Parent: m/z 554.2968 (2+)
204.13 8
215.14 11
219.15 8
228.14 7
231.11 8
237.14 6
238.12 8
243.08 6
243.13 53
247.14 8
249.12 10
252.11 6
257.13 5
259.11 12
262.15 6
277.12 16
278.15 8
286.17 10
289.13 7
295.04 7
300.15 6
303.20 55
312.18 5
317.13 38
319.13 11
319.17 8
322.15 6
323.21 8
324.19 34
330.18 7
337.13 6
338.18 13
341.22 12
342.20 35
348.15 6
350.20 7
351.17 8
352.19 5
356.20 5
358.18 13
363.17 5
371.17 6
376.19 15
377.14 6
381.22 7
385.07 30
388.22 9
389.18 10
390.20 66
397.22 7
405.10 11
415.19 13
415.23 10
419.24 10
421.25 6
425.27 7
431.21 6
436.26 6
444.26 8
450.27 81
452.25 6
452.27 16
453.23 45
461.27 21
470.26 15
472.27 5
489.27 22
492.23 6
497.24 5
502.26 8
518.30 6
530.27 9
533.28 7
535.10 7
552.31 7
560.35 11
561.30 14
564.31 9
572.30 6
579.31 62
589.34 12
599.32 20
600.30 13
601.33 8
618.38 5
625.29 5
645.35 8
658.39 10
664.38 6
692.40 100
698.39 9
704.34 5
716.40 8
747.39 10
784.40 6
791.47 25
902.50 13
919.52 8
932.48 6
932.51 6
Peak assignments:
692.40	y6
450.27	y4
390.20	internal-LEF
579.31	y5
303.20	y3
317.13	b3
342.20	internal-VLE
324.19	internal-VLE-H2O
791.47	y7
489.27	internal-VLEF
376.19	internal-EFV
470.26	internal-QVLE
561.30	y5-H2O
902.50	y8-NH3
358.18	internal-EFV-H2O
286.17	y3-NH3
919.52	y8
204.13	y2
289.13	a3
Top hit: GMQVLEFVGK (prob. 99%)
Calculated monoisotopic mass: 1106.5794 Da | Precursor mass error: -0.3 ppm | Intensity explained: 45% | Backbone bonds with an ion: 7 of 9 | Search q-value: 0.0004 | Residues the ladder does not order: G1-M2, G9-K10

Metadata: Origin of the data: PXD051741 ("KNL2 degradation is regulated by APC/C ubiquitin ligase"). Taxon: Arabidopsis thaliana. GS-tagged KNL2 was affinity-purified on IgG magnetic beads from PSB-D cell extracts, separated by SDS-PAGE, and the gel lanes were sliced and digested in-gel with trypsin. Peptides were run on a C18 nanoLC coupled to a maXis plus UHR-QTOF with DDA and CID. Recorded for this sample: extract: IgG bead affinity purification, in-gel tryptic digest. Protein digestion was performed with trypsin. Instrument = maXis.